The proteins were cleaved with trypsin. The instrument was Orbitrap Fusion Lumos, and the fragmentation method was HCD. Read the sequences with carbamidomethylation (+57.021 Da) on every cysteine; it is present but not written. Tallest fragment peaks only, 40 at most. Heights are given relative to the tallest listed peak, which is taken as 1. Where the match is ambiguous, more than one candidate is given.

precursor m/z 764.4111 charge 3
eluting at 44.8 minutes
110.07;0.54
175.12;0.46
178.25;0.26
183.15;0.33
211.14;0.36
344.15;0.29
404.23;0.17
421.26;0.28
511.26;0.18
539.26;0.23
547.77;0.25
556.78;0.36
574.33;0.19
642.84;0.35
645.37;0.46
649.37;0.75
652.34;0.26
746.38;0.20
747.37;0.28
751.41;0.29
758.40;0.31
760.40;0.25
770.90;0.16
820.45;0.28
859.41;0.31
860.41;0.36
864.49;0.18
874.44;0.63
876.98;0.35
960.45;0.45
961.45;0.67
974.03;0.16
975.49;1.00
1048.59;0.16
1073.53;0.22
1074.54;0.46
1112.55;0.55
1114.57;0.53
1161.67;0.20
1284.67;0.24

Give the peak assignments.
- 175.12: y1 +R
- 574.33: y6
- 645.37: y7 +A
- 760.40: y8 +D
- 874.44: y9 +N
- 975.49: y10 +T
- 1112.55: y11 +H
- 556.78: y11++
- 770.90: y15++
- 820.45: y16++ +V
- 876.98: y17++ +L
- 974.03: y19++ +GH
- 539.26: b6
- 652.34: b7 +L
- 751.41: b8 +V
- 864.49: b9 +L
- 547.77: y11-H2O++
- 1048.59: b11-H2O
- 1161.67: b12-H2O
- 511.26: a6
- 758.40: parent-H2O+++
- 110.07: immonium H

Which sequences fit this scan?
AATTGHLVLTTLHTNDAAGAVTR [99%]